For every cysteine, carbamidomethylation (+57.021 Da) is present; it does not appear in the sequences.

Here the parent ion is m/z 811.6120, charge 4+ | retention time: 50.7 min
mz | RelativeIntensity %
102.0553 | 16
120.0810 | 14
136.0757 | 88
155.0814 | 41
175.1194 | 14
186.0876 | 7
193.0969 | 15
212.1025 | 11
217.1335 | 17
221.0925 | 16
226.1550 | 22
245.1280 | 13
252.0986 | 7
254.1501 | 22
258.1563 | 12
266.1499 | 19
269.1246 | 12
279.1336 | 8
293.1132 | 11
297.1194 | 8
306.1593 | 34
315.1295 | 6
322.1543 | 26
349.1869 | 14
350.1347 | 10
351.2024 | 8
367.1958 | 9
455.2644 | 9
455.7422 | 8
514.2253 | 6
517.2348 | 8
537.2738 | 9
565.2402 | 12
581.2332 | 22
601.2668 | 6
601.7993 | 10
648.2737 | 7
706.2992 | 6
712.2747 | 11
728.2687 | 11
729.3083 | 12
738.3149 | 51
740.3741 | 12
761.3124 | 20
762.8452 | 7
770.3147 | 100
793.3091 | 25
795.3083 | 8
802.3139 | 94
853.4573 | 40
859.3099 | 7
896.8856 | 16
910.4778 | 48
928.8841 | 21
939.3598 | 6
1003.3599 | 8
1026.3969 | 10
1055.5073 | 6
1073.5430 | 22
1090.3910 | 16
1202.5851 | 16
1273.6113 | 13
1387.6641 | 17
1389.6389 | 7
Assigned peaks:
  102.0553 E immonium
  120.0810 F immonium
  136.0757 Y immonium
  155.0814 PG internal
  175.1194 y1
  186.0876 AN internal
  193.0969 GY-CO internal
  212.1025 NP internal
  217.1335 a2
  221.0925 GY internal
  245.1280 b2
  254.1501 PGV internal
  266.1499 PPA internal
  269.1246 NPG internal
  293.1132 YE internal
  297.1194 EAN-H2O internal
  306.1593 y2
  315.1295 EAN internal
  350.1347 GYE internal
  351.2024 PGVP internal
  367.1958 PPAT internal
  455.2644 b4
  565.2402 y5
  601.2668 PPATM(ox)S internal
  728.2687 y6
  740.3741 b9
  770.3147 y15-CH4SO^2
  793.3091 y15-H2O^2
  802.3139 y15^2
  853.4573 b10
  859.3099 y7
  896.8856 y18-CH4SO^2
  910.4778 b11
  928.8841 y18^2
  1003.3599 y9
  1073.5430 b12
  1090.3910 y10
  1202.5851 b13
  1273.6113 b14
  1387.6641 b15
Suggested sequence: FPPLGGGGGIGYEANPGVPPATM(ox)SGSMM(diox)GSDMR
Conf.: moderate, 65%
Other possibilities: PFPLGGGGGIGYEANPGVPPATM(ox)SGSMM(diox)GSDMR (very weak, 20%); something unlisted (very weak, 15%)
These differ by one swap of neighbours.
Neutral mass: 3242.419 Da

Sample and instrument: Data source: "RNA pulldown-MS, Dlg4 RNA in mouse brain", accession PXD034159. The sample was sourced from Mus musculus. Sample details: material: brain lysate; extract: RNA pulldown eluate (biotin elution). For digestion, trypsin was used. The spectra were recorded on Q Exactive HF.